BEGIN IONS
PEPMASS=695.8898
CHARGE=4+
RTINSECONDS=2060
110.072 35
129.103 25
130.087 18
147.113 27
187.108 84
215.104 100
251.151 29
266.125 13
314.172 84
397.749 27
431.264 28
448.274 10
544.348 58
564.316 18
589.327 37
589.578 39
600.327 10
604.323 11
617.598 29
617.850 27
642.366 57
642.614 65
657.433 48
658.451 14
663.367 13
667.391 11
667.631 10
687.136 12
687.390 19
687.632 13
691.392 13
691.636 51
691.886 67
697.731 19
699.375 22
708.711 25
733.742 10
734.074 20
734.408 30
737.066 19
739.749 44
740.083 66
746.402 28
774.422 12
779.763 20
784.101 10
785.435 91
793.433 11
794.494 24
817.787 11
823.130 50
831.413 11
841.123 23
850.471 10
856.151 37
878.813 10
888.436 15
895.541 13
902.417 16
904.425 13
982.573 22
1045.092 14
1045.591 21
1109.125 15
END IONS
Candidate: DVVLHQTSGRIHNKNVSTHLIGNIK
Assignment confidence: 0.99
Modified residues: none | Bond coverage: 13 of 24 | Organism: Homo sapiens | Precursor neutral mass: 2779.530 Da
Peak assignments: y1 147.113, y4 431.264, y5 544.348, y6 657.433, y7 794.494, y7^2+ 397.749, y8 895.541, y8^2+ 448.274, y9 982.573, y19^2+ 1045.092, y20^2+ 1109.125, y20^3+ 739.749, y21^3+ 785.435, y22^3+ 823.130, y22^4+ 617.598, y23^3+ 856.151, y23^4+ 642.366, b2 215.104, b3 314.172, b5 564.316, b16^3+ 600.327, b19^3+ 708.711, b20^3+ 746.402, b21^3+ 784.101, b23^3+ 841.123, b24^3+ 878.813, y1-18 129.103, y1-17 130.087, a2 187.108, parent-18^4+ 691.392, parent-17^4+ 691.636, internal LH 251.151, internal HQ 266.125, imm(H) 110.072, y22^4+ iso1 617.850, y23^4+ iso1 642.614, parent-17^4+ iso1 691.886, y20^3+ iso1 740.083, y19^2+ iso1 1045.591

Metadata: The sample material stems from Homo sapiens. Digestion protease: trypsin. Precursor fragmentation: HCD.